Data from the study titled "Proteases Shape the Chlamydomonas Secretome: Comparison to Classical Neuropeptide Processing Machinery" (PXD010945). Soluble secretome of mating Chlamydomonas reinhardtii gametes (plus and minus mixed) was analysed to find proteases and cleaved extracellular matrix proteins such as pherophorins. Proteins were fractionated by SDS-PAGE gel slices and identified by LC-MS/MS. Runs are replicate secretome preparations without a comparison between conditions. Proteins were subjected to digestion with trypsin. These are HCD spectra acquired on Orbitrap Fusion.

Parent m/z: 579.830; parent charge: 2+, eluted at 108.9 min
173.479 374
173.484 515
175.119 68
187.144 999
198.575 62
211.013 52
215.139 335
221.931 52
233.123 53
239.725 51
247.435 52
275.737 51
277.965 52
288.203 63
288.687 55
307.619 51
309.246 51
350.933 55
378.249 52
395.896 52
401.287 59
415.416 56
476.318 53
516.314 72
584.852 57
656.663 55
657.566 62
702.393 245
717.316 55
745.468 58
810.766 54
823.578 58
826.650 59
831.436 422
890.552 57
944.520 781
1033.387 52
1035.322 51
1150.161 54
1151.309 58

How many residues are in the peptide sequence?
Number of residues: 9.

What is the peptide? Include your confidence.
TIIEWDLLR
Assignment confidence: 99%

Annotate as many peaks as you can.
y1 at 175.119 | a2 at 187.144 | b2 at 215.139 | y2 at 288.203 | y3 at 401.287 | y4 at 516.314 | y5 at 702.393 | y6 at 831.436 | y7 at 944.520

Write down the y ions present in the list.
y1, y2, y3, y4, y5, y6 and y7.

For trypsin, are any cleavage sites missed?
No, none.

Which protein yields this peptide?
Uncharacterized protein (CHLRE_12g552900v5, A0A2K3D611), residues 121 to 129 (shared; other genes: 1).

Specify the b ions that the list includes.
b2.